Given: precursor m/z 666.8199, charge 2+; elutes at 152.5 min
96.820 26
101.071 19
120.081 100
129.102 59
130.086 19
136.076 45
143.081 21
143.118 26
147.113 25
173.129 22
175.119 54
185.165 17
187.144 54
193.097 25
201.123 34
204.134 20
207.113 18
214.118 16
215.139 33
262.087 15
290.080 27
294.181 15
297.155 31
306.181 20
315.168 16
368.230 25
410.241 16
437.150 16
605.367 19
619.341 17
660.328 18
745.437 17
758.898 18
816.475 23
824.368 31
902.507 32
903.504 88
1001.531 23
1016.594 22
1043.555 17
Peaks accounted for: 147.113 y1 | 294.181 y2 | 605.367 y5 | 1043.555 y8 | 290.080 b2 | 437.150 b3 | 129.102 y1-H2O | 130.086 y1-NH3 | 262.087 a2 | 101.071 imm Q | 120.081 imm F | 136.076 imm Y
Call: C(cam)EFYQPLTFK, 0.98
PTMs: carbamidomethylation on C1
Precursor error: +2.4 ppm
Intensity explained: 33%
Cleavages seen: 5 of 9
Measured neutral mass: 1331.625 Da
Residues the ladder does not order: C1-E2, Y4-Q5, P6-T8

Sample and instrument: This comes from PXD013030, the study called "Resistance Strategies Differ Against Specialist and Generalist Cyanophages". Sample details: organism: Synechococcus; treatment: cyanophage infection. For digestion, trypsin was used. MS/MS on Q Exactive, fragmentation by HCD.